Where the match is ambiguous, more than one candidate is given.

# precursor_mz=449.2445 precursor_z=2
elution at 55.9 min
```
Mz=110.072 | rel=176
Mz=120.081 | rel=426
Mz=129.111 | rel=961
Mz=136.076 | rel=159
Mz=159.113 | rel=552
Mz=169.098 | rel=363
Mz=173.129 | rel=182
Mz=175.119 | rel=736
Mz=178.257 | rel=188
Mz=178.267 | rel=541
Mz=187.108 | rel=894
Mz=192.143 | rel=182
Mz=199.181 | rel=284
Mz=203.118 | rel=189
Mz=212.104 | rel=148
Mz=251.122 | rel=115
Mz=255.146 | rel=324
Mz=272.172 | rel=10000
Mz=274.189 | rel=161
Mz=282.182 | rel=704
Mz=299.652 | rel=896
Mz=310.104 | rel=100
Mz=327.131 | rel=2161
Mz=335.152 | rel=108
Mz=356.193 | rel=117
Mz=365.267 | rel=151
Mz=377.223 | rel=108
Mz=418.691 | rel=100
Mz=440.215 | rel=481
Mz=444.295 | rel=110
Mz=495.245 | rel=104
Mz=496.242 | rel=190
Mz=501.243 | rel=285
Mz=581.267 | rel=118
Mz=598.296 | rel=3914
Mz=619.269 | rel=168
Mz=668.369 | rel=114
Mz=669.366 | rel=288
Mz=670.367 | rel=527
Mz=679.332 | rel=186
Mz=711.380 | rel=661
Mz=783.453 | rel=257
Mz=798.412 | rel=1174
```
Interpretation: VSLPNDPR, probability 99%
PTMs: none | Elemental formula: C38H64N12O13 | Theoretical neutral mass: 896.4716 Da | Precursor error: +3.2 ppm | Share of listed intensity explained: 80% | From protein: Multidrug efflux transporter protein (RHE_CH03688, Q2K3Z3) | Position in protein: 268-275
Fragment annotation:
175.119 → y1
272.172 → y2
501.243 → y4
251.122 → y4(2+)
598.296 → y5
299.652 → y5(2+)
711.380 → y6
356.193 → y6(2+)
798.412 → y7
187.108 → b2
255.146 → y2-NH3
581.267 → y5-NH3
169.098 → b2-H2O
282.182 → b3-H2O
159.113 → a2
212.104 → internal-PN
327.131 → internal-PND
440.215 → internal-LPND

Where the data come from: Origin (species): Rhizobium etli CFN 42. Conditions of this sample: strain: CFN42; material: free-living cells; setting: free-living culture; time: 6 h growth; medium: minimal medium with ammonium chloride and succinate. Protein digestion was performed with trypsin. How were the spectra acquired? On LTQ, using HCD.